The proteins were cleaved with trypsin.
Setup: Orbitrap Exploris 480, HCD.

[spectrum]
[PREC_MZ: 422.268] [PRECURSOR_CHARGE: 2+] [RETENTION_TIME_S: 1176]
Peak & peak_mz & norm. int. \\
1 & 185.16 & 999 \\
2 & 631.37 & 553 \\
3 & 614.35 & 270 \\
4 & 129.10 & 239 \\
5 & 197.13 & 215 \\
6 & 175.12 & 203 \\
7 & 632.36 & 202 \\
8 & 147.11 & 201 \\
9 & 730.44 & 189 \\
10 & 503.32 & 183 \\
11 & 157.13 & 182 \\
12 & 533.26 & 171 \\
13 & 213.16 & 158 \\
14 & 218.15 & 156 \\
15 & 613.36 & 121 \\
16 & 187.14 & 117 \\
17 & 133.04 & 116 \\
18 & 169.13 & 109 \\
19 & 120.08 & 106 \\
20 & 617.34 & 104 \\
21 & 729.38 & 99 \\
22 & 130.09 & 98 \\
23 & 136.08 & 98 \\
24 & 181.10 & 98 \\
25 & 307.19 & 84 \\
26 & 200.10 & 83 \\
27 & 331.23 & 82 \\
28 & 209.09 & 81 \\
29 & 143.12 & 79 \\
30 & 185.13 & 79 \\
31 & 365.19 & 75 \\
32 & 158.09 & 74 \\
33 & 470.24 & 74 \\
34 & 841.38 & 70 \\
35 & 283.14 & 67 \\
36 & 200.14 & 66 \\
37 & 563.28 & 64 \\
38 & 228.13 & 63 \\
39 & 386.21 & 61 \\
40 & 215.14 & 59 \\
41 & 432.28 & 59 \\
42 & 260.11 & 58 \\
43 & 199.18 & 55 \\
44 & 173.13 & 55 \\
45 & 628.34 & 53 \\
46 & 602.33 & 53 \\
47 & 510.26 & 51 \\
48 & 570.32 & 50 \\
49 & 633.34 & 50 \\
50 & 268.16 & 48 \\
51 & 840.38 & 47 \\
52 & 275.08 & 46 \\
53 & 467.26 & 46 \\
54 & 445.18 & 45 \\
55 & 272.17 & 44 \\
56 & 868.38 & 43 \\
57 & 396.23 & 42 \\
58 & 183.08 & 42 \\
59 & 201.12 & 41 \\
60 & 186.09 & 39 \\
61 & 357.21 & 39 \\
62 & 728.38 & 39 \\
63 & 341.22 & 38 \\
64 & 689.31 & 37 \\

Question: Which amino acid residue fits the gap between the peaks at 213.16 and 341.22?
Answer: Taking the difference yields 128.06, in agreement with glutamine (Q), residue mass 128.06.

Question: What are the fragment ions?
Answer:
y1 147.11
y2 218.15
y3 331.23
y4 432.28
y5 503.32
y6 631.37
y7 730.44
b2 213.16
b3 341.22
y1-H2O 129.10
y1-NH3 130.09
y2-H2O 200.14
y2-NH3 201.12
y6-H2O 613.36
y6-NH3 614.35
y6-H2O 2+ 307.19
y7-NH3 2+ 357.21
a2 185.16
LA-CO internal 157.13
LA internal 185.13
TL-CO internal 187.14
TL-H2O internal 197.13
QA internal 200.10
TL internal 215.14
VQ internal 228.13

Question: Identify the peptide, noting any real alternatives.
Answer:
1. LVQATLAK (very strong)

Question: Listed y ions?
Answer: y1, y2, y3, y4, y5, y6 and y7.

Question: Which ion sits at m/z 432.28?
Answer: The identity of the m/z 432.28 peak is y4: the last 4 residues (TLAK), charge 1+.

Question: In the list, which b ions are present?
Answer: b2 and b3.

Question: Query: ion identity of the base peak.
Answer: m/z 185.16 represents a2, namely the first 2 residues (LV), charge 1+, minus CO.